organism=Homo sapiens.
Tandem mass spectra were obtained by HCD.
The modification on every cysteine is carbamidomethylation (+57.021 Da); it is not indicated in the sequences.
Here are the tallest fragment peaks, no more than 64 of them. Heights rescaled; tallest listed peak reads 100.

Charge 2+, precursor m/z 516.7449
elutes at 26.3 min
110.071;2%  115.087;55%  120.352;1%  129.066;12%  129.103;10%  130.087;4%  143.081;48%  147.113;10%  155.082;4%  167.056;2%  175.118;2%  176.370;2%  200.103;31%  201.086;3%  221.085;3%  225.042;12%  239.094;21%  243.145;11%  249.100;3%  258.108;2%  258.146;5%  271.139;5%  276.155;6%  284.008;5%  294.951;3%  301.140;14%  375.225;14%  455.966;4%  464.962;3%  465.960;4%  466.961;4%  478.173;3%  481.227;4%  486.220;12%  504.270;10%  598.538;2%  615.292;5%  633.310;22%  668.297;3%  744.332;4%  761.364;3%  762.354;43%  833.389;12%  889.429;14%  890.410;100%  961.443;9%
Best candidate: AAGAEQ[+0.9840]EVEK, probability 99%
PTMs: deamidation on Q6
Elemental formula: C42H69N11O19
Mass error: -1.8 ppm
Taxon: Homo sapiens
Observed mass: 1031.475 Da
Residues whose order the peaks leave open: none
Matched peaks: y1+ = 147.113, y2+ = 276.155, y3+ = 375.225, y4+ = 504.270, y5+ = 633.310, y6+ = 762.354, y7+ = 833.389, y8+ = 890.410, y9+ = 961.443, y9++ = 481.227, b2+ = 143.081, b3+ = 200.103, b4+ = 271.139, y1-H2O+ = 129.103, y1-NH3+ = 130.087, y2-H2O+ = 258.146, y5-H2O+ = 615.292, a2+ = 115.087, a4+ = 243.145, internal AG = 129.066, internal AE = 201.086, internal GAE = 258.108